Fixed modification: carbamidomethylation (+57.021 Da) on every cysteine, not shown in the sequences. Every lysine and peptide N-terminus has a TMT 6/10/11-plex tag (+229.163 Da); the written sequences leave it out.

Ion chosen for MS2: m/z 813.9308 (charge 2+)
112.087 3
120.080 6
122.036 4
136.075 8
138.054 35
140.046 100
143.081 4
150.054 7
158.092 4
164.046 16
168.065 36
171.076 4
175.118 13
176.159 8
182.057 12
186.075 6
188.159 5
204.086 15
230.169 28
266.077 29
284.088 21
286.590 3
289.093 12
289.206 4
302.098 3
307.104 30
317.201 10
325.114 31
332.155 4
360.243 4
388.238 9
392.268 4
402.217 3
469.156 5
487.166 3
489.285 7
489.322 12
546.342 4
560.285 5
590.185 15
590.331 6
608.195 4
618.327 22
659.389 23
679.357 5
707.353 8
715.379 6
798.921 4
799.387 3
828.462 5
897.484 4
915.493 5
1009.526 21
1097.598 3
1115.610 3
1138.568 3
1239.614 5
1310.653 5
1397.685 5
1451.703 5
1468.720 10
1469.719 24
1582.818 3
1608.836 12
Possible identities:
* SATEPLSLSYSSR, probability 0.99
Mods: only the fixed ones | Elemental formula: C67[13C]4H116N17[15N]O25 | Calculated monoisotopic mass: 1625.8464 Da | Share of listed intensity explained: 25% | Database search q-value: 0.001 | Protein match: Calx-beta domain-containing protein (NEMVEDRAFT_v1g246781, A7SQL7) | Organism: Nematostella vectensis | Order not shown by the fragments: L8-S9, Y10-S12
Assignments:
112.087 3 imm(R-NH3)
120.080 6 unknown
122.036 4 unknown
136.075 8 imm(Y)
138.054 35 unknown
140.046 100 unknown
143.081 4 unknown
150.054 7 unknown
158.092 4 y1-NH3+
164.046 16 unknown
168.065 36 unknown
171.076 4 unknown
175.118 13 y1+
176.159 8 unknown
182.057 12 unknown
186.075 6 unknown
188.159 5 unknown
204.086 15 unknown
230.169 28 cleaved tag
266.077 29 unknown
284.088 21 unknown
286.590 3 unknown
289.093 12 unknown
289.206 4 a1+
302.098 3 unknown
307.104 30 unknown
317.201 10 b1+
325.114 31 unknown
332.155 4 y3-NH3+
360.243 4 a2+
388.238 9 b2+
392.268 4 unknown
402.217 3 unknown
469.156 5 unknown
487.166 3 unknown
489.285 7 b3+
489.322 12 unknown
546.342 4 unknown
560.285 5 unknown
590.185 15 unknown
590.331 6 a4+
608.195 4 unknown
618.327 22 b4+
659.389 23 unknown
679.357 5 unknown
707.353 8 unknown
715.379 6 b5+
798.921 4 unknown
799.387 3 y7+
828.462 5 b6+
897.484 4 b7-H2O+
915.493 5 b7+
1009.526 21 y9+
1097.598 3 b9-H2O+
1115.610 3 b9+
1138.568 3 y10+
1239.614 5 y11+
1310.653 5 y12+
1397.685 5 unknown
1451.703 5 unknown
1468.720 10 unknown
1469.719 24 unknown
1582.818 3 unknown
1608.836 12 unknown

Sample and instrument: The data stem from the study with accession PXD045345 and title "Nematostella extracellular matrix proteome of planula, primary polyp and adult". The sample was sourced from Nematostella vectensis. Enzymatic digestion was performed using trypsin. Spectra from Q Exactive.